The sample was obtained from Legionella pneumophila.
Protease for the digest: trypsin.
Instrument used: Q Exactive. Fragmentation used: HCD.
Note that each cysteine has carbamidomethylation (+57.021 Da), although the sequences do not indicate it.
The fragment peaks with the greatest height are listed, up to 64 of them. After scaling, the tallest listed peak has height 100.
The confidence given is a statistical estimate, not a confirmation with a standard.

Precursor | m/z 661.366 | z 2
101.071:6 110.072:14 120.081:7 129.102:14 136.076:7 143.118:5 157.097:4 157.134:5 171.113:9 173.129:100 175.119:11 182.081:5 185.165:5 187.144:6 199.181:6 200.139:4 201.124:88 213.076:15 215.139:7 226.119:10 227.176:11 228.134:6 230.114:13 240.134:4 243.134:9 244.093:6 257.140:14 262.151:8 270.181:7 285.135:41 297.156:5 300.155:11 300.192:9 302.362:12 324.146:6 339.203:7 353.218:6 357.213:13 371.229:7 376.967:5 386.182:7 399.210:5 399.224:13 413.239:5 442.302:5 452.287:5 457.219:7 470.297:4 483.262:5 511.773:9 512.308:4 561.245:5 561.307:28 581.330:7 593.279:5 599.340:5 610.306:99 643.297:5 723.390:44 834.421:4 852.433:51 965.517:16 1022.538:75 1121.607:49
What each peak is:
ion	m/z
Imm-H	110.07
internal-VG-28	129.10
internal-GL-28	143.12
internal-VG	157.10
internal-GL	171.11
a2	173.13
y1	175.12
b2	201.12
internal-LE-28	215.14
internal-LE	243.13
y2	262.15
internal-VGL	270.18
internal-GLE	300.16
b3	300.19
b4-18	339.20
b4	357.21
y3	399.21
internal-VGLE	399.22
internal-GLEL	413.24
a5	442.30
b5-18	452.29
b5	470.30
y8^2	483.26
y9^2	511.77
y10^2	561.31
b6-18	581.33
y5-17	593.28
b6	599.34
y5	610.31
y6	723.39
y7-18	834.42
y7	852.43
y8	965.52
y9	1022.54
y10	1121.61
Matches:
  TVVGLELPNHSR (99%)
Elemental formula: C57H96N18O18 | Monoisotopic mass: 1320.7150 Da | Share of listed intensity explained: 76% | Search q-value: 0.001 | Measured neutral mass: 1320.717 Da